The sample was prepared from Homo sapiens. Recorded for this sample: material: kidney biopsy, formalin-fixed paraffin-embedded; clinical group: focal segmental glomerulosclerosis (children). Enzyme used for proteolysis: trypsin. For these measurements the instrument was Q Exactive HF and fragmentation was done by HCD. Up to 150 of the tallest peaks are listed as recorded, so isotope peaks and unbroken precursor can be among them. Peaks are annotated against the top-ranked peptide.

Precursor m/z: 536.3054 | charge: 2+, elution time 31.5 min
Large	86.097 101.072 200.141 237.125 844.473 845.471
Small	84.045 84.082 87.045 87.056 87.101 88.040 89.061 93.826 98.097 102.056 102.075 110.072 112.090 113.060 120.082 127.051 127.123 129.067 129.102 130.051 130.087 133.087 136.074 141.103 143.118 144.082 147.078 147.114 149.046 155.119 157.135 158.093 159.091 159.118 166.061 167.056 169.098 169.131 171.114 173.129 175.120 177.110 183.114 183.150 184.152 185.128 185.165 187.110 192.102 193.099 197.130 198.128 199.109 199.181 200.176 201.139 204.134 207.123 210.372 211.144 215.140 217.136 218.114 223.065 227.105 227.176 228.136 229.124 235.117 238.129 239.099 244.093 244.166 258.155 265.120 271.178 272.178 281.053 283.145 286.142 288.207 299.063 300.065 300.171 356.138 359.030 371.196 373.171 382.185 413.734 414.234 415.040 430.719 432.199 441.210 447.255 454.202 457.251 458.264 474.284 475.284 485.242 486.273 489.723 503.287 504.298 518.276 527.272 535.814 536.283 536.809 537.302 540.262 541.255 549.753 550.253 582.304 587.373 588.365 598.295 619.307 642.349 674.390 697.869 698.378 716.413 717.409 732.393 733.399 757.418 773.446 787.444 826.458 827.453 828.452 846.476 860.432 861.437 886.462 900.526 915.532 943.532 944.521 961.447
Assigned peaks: y1 = 175.120, y2 = 288.207, y3 = 474.284, y4 = 587.373, y5 = 716.413, y6 = 844.473, y7 = 943.532, b1 = 129.067, b2 = 228.136, b4 = 485.242, y1-NH3 = 158.093, y2-NH3 = 271.178, y3-NH3 = 457.251, y6-H2O = 826.458, y6-NH3 = 827.453, y6-H2O 2+ = 413.734, a1 = 101.072, a2 = 200.141, internal-LW-CO = 272.178, internal-LW = 300.171, internal-QEL = 371.196, immonium E-H2O = 84.045, immonium L/I = 86.097, immonium E = 102.056, immonium W = 159.091, immonium L/I M+1 = 87.101, a1 M+1 = 102.075, y6-H2O 2+ M+1 = 414.234, y3 M+1 = 475.284, y6-NH3 M+1 = 828.452, y6 M+1 = 845.471, y6 M+2 = 846.476
Possible peptides:
1) [+57.0215]-AVQELWLR: 0.80
Observed mass: 1070.596 Da